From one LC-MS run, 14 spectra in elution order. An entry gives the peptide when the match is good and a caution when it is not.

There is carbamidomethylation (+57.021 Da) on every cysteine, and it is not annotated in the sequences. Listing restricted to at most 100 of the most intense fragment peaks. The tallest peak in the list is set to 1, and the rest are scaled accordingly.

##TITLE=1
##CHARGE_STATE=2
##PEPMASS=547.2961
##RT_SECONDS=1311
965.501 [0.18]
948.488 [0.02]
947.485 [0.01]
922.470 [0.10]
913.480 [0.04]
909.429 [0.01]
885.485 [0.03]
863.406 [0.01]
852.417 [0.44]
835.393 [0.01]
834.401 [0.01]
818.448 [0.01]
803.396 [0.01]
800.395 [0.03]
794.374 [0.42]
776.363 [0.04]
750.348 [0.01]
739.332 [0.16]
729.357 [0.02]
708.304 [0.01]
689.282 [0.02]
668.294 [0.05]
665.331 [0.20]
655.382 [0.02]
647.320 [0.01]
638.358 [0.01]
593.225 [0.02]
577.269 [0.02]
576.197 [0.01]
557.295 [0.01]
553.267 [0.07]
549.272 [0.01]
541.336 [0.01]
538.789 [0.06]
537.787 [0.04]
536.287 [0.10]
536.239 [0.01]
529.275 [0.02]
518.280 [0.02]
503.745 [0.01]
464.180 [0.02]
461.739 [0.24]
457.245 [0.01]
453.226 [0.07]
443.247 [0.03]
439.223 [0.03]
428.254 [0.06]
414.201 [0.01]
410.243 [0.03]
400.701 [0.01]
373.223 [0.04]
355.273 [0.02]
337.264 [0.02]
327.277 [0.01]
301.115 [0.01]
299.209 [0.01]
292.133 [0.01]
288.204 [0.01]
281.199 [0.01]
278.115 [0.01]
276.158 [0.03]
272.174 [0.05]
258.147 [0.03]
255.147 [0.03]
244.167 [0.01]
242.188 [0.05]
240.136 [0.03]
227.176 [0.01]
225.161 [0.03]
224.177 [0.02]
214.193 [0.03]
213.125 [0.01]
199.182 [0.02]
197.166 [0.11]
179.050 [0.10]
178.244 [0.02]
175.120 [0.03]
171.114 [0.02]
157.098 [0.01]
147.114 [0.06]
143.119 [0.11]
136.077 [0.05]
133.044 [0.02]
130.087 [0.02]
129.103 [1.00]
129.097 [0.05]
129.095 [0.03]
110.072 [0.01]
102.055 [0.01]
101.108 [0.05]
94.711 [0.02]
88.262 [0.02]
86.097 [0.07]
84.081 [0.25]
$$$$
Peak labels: [(129.10, "y1-H2O"), (852.42, "y7"), (84.08, "immonium K-NH3"), (965.50, "y8"), (739.33, "y6"), (86.10, "immonium L/I"), (553.27, "y4"), (538.79, "p-NH3²⁺"), (147.11, "y1"), (136.08, "immonium Y"), (668.29, "y5"), (242.19, "b2"), (101.11, "a1"), (276.16, "y2"), (214.19, "a2"), (225.16, "b2-NH3"), (439.22, "y3"), (258.15, "y2-H2O"), (355.27, "b3"), (130.09, "y1-NH3"), (224.18, "b2-H2O"), (337.26, "b3-H2O"), (464.18, "internal ADNY"), (655.38, "b6"), (102.06, "immonium E"), (835.39, "y7-NH3"), (327.28, "a3"), (818.45, "b7"), (947.49, "b8"), (638.36, "b6-NH3"), (536.24, "y4-NH3"), (541.34, "b5"), (834.40, "y7-H2O"), (301.12, "internal ADN"), (414.20, "internal IADN")]
First choice: KIIADNYEK
P(correct): 0.99
Other candidates: nothing close
Backbone bonds with an ion: 8 of 8

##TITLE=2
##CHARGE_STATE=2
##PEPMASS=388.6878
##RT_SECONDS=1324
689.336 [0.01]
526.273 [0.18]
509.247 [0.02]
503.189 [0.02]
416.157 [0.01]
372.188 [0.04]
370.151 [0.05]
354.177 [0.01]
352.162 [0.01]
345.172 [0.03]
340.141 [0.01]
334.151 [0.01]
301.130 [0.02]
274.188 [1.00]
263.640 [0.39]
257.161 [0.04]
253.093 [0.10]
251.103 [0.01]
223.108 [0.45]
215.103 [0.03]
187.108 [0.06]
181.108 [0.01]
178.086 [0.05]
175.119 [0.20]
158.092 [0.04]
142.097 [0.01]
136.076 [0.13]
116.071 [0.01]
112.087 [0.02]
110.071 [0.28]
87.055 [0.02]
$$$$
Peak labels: no ion series assigned
First choice: unidentified

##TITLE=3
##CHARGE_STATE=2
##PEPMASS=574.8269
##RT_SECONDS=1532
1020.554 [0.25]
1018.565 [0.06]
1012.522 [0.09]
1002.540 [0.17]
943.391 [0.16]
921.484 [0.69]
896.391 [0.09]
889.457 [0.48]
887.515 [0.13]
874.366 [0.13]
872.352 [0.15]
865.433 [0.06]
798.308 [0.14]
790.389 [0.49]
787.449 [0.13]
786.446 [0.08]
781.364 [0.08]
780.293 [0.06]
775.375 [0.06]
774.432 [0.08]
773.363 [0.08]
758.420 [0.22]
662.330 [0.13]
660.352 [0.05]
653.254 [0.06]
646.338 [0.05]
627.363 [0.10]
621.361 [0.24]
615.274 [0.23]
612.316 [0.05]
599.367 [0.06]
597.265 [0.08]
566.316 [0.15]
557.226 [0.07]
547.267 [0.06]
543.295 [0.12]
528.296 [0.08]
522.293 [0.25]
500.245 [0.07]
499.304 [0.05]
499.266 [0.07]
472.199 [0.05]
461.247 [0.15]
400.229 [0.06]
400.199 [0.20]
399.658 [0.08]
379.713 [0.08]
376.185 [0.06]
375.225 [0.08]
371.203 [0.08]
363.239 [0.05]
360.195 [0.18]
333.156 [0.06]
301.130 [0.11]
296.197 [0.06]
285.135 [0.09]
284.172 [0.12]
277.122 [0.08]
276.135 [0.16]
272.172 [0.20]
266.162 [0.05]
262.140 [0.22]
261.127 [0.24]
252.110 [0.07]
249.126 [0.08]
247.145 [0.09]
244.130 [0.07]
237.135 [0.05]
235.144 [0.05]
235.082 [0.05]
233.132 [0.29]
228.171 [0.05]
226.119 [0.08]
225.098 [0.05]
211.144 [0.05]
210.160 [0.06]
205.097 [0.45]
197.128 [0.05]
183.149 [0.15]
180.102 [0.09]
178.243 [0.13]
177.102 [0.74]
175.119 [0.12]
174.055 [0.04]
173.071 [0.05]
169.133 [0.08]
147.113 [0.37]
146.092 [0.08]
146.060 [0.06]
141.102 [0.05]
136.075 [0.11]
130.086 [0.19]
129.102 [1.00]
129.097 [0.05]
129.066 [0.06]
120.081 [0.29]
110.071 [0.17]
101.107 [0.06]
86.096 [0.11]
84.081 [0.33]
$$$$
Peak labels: no ion series assigned
First choice: unidentified

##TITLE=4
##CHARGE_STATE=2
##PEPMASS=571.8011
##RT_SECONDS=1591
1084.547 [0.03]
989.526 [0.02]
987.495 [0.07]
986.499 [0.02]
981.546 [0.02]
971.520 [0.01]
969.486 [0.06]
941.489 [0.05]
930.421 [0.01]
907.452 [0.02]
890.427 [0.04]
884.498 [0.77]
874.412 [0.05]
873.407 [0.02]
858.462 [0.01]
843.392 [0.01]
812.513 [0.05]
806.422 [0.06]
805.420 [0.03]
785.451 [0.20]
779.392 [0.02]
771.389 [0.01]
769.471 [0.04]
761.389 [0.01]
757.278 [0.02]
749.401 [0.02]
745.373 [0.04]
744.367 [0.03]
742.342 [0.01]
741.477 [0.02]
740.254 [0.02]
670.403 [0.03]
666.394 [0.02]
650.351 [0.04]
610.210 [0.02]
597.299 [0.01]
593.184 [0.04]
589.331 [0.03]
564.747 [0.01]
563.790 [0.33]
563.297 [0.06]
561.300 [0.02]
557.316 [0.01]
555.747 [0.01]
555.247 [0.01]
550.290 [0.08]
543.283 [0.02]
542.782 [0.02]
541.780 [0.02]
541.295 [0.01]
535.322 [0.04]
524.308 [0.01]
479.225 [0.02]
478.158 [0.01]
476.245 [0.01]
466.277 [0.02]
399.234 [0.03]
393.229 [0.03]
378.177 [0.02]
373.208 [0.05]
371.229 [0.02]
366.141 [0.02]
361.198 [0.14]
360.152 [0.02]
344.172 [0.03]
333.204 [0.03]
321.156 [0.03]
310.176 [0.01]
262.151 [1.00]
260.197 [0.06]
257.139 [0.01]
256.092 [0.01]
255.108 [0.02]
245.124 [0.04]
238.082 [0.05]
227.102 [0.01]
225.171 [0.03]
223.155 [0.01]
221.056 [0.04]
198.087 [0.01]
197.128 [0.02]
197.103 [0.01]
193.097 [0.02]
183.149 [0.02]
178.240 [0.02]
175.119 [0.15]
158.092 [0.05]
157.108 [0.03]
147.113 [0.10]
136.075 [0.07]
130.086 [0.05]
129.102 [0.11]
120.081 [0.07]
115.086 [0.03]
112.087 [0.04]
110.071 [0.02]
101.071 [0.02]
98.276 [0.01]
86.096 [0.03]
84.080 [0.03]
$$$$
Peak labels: [(175.12, "y1"), (120.08, "immonium F"), (136.08, "immonium Y"), (158.09, "y1-NH3"), (112.09, "immonium R-NH3"), (157.11, "y1-H2O"), (86.10, "immonium L/I"), (321.16, "y2-NH3"), (744.37, "y6"), (399.23, "b3"), (805.42, "b7"), (378.18, "y3-NH3"), (873.41, "y7"), (986.50, "y8"), (479.23, "y4-NH3"), (597.30, "y5")]
First choice: RIEFTTGYR
P(correct): 0.90
Other candidates: nothing close
Backbone bonds with an ion: 6 of 8

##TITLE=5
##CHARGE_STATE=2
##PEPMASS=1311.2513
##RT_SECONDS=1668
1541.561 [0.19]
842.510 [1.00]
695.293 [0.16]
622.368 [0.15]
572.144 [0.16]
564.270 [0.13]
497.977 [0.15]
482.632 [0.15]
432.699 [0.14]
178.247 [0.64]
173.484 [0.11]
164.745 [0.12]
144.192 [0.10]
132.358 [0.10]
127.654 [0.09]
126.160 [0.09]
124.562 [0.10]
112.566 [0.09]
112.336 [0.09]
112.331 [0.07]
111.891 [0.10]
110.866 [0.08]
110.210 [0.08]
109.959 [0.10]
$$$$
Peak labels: no ion series assigned
First choice: none found

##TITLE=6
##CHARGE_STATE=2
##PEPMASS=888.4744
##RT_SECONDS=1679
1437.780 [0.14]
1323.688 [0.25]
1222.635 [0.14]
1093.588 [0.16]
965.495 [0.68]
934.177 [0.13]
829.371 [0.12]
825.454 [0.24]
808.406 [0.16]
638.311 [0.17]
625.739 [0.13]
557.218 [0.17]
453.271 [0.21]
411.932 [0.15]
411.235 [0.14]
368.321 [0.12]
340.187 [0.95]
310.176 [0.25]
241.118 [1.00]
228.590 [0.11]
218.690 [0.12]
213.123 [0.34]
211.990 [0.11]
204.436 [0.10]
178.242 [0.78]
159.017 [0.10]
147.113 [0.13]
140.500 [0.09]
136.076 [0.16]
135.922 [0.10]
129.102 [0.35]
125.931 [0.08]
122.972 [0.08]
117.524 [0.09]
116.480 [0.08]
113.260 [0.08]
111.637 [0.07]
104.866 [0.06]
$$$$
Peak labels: no ion series assigned
First choice: no confident match

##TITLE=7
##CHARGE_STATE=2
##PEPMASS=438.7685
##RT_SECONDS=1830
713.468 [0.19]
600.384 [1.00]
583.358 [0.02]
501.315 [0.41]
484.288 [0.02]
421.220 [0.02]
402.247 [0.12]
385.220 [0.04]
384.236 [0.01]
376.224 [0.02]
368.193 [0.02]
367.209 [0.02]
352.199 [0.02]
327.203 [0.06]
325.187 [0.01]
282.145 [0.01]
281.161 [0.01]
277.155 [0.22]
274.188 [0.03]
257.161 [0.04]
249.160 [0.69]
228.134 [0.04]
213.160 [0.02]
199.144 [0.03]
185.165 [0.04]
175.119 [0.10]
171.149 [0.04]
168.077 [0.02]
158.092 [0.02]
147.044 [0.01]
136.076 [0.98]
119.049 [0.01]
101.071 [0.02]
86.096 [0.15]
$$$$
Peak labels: [(600.38, "y5"), (136.08, "immonium Y"), (249.16, "a2"), (501.32, "y4"), (277.16, "b2"), (713.47, "y6"), (86.10, "immonium L/I"), (402.25, "y3"), (175.12, "y1"), (327.20, "internal VVQ"), (385.22, "y3-NH3"), (257.16, "y2-NH3"), (228.13, "internal VQ"), (171.15, "internal VV-CO"), (185.17, "internal LV-CO"), (274.19, "y2"), (199.14, "internal VV"), (101.07, "immonium Q"), (484.29, "y4-NH3"), (158.09, "y1-NH3"), (583.36, "y5-NH3"), (213.16, "internal LV"), (376.22, "b3"), (384.24, "y3-H2O")]
First choice: YLVVQVR
P(correct): 0.99
Other candidates: nothing close
Backbone bonds with an ion: 6 of 6

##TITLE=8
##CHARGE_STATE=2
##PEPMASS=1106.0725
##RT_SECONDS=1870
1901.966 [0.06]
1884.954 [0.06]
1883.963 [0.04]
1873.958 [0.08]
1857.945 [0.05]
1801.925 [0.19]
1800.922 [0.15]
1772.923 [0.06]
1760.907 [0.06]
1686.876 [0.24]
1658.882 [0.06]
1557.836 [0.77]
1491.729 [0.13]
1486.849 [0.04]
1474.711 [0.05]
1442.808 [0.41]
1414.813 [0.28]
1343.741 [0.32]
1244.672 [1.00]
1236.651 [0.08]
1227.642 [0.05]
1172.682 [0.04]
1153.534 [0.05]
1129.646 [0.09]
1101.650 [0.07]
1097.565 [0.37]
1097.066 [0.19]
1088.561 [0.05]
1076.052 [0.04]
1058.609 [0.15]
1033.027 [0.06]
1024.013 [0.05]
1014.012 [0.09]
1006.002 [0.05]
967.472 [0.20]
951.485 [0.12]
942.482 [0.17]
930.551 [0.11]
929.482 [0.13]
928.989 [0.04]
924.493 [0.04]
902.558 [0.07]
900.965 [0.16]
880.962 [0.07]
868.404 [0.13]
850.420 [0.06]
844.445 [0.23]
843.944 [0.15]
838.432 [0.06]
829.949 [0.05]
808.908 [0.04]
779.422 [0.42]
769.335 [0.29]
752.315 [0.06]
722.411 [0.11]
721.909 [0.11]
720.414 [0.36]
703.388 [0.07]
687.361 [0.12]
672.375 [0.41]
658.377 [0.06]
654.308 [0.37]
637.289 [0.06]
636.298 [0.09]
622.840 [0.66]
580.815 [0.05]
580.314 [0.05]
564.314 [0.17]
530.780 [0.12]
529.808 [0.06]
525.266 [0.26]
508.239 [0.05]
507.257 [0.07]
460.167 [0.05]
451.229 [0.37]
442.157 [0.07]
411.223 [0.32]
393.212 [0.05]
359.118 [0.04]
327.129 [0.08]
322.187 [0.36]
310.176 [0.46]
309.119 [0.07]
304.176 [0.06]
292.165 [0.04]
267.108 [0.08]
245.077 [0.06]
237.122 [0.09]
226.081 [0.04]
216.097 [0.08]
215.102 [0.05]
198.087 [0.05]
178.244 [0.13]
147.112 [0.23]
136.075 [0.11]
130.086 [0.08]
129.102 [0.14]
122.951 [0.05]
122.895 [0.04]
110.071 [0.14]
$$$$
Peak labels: [(1244.67, "b11"), (1557.84, "b14"), (622.84, "b11²⁺"), (310.18, "y2"), (779.42, "b14²⁺"), (1442.81, "b13"), (672.38, "b12²⁺"), (1097.57, "p-NH3²⁺"), (451.23, "b4"), (654.31, "y5"), (322.19, "b3"), (720.41, "b6"), (1343.74, "b12"), (411.22, "y3"), (769.34, "y6"), (1414.81, "a13"), (525.27, "y4"), (1686.88, "b15"), (147.11, "y1"), (844.45, "b15²⁺+i"), (967.47, "y8"), (1097.07, "p-H2O²⁺"), (1801.93, "b16+i"), (942.48, "b17-H2O²⁺"), (564.31, "b5"), (900.97, "b16²⁺"), (1058.61, "b9"), (843.94, "b15²⁺"), (1800.92, "b16"), (129.10, "y1-H2O"), (110.07, "immonium H"), (868.40, "y7"), (1491.73, "y13"), (951.49, "b17²⁺"), (136.08, "immonium Y"), (930.55, "b8"), (722.41, "b13²⁺+i"), (721.91, "b13²⁺"), (1129.65, "b10"), (1014.01, "y17²⁺"), (636.30, "y5-H2O"), (130.09, "y1-NH3"), (267.11, "internal HE"), (216.10, "internal NT"), (703.39, "b6-NH3"), (880.96, "y15²⁺"), (902.56, "a8"), (1101.65, "a10"), (507.26, "y4-H2O"), (1884.95, "b17-NH3"), (304.18, "b3-H2O"), (1033.03, "b18²⁺"), (1772.92, "a16"), (1658.88, "a15"), (1760.91, "y15"), (245.08, "internal DE"), (1901.97, "b17"), (752.32, "y6-NH3"), (529.81, "b9²⁺"), (508.24, "y4-NH3"), (1024.01, "b18-H2O²⁺"), (1153.53, "y10"), (198.09, "internal NT-H2O"), (1474.71, "y13-NH3"), (1227.64, "b11-NH3"), (393.21, "y3-H2O"), (460.17, "internal DENT"), (215.10, "internal DV"), (359.12, "internal DEN"), (1883.96, "b17-H2O"), (292.17, "y2-H2O")]
First choice: ALHEIRPIQADVVDENTYK
P(correct): 0.99
Other candidates: nothing close
Backbone bonds with an ion: 16 of 18

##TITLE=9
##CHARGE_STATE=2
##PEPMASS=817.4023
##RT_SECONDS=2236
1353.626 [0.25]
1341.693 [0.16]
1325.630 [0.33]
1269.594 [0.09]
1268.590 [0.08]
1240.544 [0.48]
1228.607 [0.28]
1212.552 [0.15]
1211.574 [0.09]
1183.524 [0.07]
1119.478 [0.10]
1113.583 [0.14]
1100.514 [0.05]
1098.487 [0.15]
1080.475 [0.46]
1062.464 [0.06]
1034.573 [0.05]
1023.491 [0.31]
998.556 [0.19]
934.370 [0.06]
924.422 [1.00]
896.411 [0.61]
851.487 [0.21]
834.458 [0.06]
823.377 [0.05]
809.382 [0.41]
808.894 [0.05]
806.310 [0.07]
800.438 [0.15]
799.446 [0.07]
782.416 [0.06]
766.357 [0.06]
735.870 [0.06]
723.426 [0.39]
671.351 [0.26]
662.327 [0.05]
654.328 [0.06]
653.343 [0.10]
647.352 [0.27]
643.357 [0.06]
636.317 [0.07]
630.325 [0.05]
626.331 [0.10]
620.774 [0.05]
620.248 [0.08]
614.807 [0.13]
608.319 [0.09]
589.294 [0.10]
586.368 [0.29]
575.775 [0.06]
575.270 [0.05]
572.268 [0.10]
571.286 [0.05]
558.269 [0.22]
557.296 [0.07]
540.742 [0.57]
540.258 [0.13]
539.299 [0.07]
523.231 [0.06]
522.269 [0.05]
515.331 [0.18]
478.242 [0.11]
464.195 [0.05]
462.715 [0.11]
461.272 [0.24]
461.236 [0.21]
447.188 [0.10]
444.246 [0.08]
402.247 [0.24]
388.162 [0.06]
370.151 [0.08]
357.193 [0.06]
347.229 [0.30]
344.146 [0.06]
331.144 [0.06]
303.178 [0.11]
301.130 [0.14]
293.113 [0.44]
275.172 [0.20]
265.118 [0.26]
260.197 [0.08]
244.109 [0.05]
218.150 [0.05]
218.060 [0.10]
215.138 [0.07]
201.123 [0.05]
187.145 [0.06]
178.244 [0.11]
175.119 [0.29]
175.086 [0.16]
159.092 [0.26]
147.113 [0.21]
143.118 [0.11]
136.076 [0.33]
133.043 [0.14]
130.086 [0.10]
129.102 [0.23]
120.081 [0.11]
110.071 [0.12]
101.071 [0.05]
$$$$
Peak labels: [(293.11, "b2"), (723.43, "y6"), (136.08, "immonium Y"), (586.37, "y5"), (175.12, "y1"), (1228.61, "y10"), (671.35, "y11²⁺"), (265.12, "a2"), (402.25, "y3"), (851.49, "y7"), (998.56, "y8"), (515.33, "y4"), (1341.69, "y11"), (1113.58, "y9"), (614.81, "y10²⁺"), (110.07, "immonium H"), (303.18, "y2"), (120.08, "immonium F"), (1119.48, "b9"), (1211.57, "y10-NH3"), (557.30, "y9²⁺"), (735.87, "y12²⁺"), (344.15, "internal IDD"), (834.46, "y7-NH3"), (808.89, "p-NH3²⁺"), (101.07, "immonium Q")]
First choice: YEIDDFQHAIVQR
P(correct): 0.99
Other candidates: nothing close
Backbone bonds with an ion: 12 of 12

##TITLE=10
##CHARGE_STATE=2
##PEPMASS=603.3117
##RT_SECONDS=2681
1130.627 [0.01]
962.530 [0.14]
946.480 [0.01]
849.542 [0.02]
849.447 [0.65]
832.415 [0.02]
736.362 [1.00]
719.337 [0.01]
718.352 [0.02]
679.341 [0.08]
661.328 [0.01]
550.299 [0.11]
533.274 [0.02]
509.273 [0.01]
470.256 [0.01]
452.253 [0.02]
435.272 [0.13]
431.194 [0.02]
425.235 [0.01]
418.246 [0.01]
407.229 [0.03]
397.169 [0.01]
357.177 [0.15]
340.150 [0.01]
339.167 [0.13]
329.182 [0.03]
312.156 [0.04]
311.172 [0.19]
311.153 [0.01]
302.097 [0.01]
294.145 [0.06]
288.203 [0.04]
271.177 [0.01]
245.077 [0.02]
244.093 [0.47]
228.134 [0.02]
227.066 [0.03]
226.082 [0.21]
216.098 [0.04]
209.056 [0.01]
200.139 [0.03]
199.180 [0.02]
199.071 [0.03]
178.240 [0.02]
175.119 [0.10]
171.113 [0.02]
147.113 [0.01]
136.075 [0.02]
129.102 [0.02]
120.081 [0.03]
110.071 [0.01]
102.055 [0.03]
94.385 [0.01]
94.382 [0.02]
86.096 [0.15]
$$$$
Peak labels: [(736.36, "y6"), (849.45, "y7"), (244.09, "b2"), (226.08, "b2-H2O"), (357.18, "b3"), (86.10, "immonium L/I"), (962.53, "y8"), (339.17, "b3-H2O"), (435.27, "y3"), (550.30, "y4"), (175.12, "y1"), (679.34, "y5"), (288.20, "y2"), (216.10, "a2"), (227.07, "b2-NH3"), (329.18, "a3"), (102.06, "a1"), (200.14, "internal NI-CO"), (120.08, "immonium F"), (228.13, "internal NI"), (245.08, "internal ED"), (171.11, "internal LG"), (718.35, "y6-H2O"), (832.42, "y7-NH3"), (452.25, "b4-H2O"), (533.27, "y4-NH3"), (302.10, "internal GED"), (719.34, "y6-NH3"), (340.15, "b3-NH3"), (271.18, "y2-NH3"), (661.33, "y5-H2O"), (418.25, "y3-NH3"), (509.27, "b5-H2O")]
First choice: ENILGEDFLR
P(correct): 0.99
Other candidates: nothing close
Backbone bonds with an ion: 8 of 9

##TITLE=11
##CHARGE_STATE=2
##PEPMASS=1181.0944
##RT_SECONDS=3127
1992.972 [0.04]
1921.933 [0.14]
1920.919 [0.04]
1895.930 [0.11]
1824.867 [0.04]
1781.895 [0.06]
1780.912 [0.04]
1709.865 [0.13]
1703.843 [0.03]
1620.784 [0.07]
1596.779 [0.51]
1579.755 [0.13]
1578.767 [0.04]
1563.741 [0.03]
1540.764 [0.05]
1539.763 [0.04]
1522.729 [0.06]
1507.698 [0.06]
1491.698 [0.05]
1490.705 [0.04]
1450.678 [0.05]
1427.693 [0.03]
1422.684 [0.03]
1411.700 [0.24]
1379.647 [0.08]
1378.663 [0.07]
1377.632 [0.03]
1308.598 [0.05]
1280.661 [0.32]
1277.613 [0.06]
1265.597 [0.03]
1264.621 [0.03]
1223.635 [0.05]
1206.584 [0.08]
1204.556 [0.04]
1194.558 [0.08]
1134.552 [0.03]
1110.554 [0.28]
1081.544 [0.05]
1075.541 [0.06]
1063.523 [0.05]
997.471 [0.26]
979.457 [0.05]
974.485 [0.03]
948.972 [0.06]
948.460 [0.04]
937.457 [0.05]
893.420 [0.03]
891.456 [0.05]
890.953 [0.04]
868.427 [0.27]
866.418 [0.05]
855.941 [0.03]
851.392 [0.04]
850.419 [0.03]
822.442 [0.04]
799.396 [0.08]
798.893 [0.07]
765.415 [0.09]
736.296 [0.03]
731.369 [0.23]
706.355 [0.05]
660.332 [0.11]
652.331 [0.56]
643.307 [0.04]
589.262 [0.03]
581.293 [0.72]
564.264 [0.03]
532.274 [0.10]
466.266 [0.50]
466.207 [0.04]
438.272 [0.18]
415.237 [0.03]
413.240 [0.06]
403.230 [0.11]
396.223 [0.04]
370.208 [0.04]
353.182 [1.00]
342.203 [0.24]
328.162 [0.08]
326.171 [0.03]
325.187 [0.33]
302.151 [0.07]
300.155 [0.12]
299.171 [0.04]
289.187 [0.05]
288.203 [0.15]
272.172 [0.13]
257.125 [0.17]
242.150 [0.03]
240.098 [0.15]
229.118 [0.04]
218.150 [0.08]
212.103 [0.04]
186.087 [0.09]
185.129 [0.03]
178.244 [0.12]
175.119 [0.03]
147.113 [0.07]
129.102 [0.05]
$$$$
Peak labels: [(353.18, "b3"), (581.29, "b5"), (652.33, "b6"), (1596.78, "y15"), (466.27, "b4"), (325.19, "a3"), (1280.66, "y12"), (1110.55, "y10"), (868.43, "y8"), (997.47, "y9"), (1411.70, "y13"), (342.20, "internal IID"), (731.37, "y7"), (438.27, "a4"), (240.10, "b2"), (1709.87, "y16"), (1579.76, "y15-NH3"), (300.16, "internal IDA"), (1895.93, "y18"), (403.23, "y4"), (660.33, "y6"), (532.27, "y5"), (765.42, "b7"), (218.15, "y2"), (799.40, "y15²⁺+i"), (302.15, "internal MGI"), (798.89, "y15²⁺"), (147.11, "y1"), (1522.73, "y14-NH3"), (413.24, "internal IIDA"), (1063.52, "b10-H2O"), (979.46, "y9-H2O"), (129.10, "y1-H2O"), (1081.54, "b10"), (1223.64, "y11"), (891.46, "y17²⁺+i"), (289.19, "y3"), (1540.76, "y14+i"), (706.36, "y13²⁺"), (1578.77, "y15-H2O"), (948.46, "y18²⁺"), (1539.76, "y14"), (890.95, "y17²⁺"), (466.21, "internal EHAQ"), (643.31, "y6-NH3"), (299.17, "internal IGQ"), (229.12, "internal ID"), (1780.91, "y17"), (822.44, "b8"), (212.10, "a2"), (564.26, "b5-NH3"), (185.13, "internal AI"), (242.15, "internal QI"), (415.24, "internal MGII"), (850.42, "y8-H2O")]
First choice: (-17.03)-QQIIDAIGQMGIIEHAQENAAK
P(correct): 0.99
Other candidates: nothing close
Backbone bonds with an ion: 20 of 21
Probably co-isolated: ANAIAPGFIETAMTQQLSDDIR [z=2] - y1 175.12, b2 186.09, b3 257.13, y2 288.20, b4 370.21, y8 974.49, y9 1075.54, y10 1206.58, y11 1277.61, y12 1378.66, y13 1507.70, y14 1620.78, y17 1921.93, y18 1992.97

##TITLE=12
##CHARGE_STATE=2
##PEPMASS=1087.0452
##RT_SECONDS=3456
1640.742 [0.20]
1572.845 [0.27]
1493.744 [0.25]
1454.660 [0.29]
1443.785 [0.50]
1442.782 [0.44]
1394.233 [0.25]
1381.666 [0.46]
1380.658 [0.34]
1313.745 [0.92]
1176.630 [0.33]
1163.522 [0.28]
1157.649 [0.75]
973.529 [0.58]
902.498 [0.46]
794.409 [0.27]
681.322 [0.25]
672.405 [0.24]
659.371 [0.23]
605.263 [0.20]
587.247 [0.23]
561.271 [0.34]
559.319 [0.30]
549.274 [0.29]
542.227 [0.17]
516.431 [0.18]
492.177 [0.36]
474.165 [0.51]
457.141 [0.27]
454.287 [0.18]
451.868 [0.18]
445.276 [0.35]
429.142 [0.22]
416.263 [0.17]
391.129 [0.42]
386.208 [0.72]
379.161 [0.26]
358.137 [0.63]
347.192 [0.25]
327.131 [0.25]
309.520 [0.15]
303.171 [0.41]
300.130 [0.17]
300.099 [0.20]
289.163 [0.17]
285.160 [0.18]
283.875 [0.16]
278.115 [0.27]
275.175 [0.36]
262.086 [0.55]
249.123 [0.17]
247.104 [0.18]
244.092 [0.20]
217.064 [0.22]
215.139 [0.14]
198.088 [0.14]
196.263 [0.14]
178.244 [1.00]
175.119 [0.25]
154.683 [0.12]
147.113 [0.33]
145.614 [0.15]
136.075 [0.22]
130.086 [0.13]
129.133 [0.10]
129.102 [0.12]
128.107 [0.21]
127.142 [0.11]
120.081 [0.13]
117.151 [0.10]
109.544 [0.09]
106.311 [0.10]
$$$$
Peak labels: no ion series assigned
First choice: none found

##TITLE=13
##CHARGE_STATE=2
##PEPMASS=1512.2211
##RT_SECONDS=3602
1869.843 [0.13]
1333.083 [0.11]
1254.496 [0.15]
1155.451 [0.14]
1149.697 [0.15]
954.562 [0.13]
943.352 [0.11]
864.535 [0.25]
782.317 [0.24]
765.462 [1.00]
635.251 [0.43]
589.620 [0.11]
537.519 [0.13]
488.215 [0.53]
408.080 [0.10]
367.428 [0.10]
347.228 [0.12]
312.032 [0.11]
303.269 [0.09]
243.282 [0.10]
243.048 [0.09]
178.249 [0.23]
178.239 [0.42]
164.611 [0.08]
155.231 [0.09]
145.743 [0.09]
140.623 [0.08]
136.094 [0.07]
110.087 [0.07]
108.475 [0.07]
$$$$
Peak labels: [(765.46, "y7"), (488.22, "b5"), (635.25, "b6"), (864.54, "y8"), (782.32, "b7"), (1254.50, "b12-H2O"), (1149.70, "y11"), (347.23, "y3")]
First choice: (-17.03)-QTGFAM(+15.99)FCSGSVQEVMDLTAVPHLASLK
P(correct): 0.90
Other candidates: nothing close
Backbone bonds with an ion: 7 of 27

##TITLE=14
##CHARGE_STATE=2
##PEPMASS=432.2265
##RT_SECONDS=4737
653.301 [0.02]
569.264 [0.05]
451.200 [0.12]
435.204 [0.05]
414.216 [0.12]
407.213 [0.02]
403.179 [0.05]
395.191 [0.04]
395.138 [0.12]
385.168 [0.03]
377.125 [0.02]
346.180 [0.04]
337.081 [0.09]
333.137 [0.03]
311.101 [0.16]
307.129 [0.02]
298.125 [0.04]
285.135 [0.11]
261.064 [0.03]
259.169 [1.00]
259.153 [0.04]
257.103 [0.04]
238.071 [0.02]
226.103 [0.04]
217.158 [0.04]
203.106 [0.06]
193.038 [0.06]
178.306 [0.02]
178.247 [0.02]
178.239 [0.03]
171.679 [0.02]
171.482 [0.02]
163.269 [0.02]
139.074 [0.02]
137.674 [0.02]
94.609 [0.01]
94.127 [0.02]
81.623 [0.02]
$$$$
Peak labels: no ion series assigned
First choice: unassigned

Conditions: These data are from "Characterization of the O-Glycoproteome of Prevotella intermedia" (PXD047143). Derived from Prevotella intermedia ATCC 25611 = DSM 20706. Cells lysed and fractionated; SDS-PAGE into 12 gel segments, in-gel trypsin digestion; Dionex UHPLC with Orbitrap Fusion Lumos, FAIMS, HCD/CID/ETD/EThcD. Sample conditions: strain: ATCC 25611. Proteins were proteolysed with trypsin. Fragmentation was carried out by HCD, with Orbitrap Fusion Lumos as the instrument.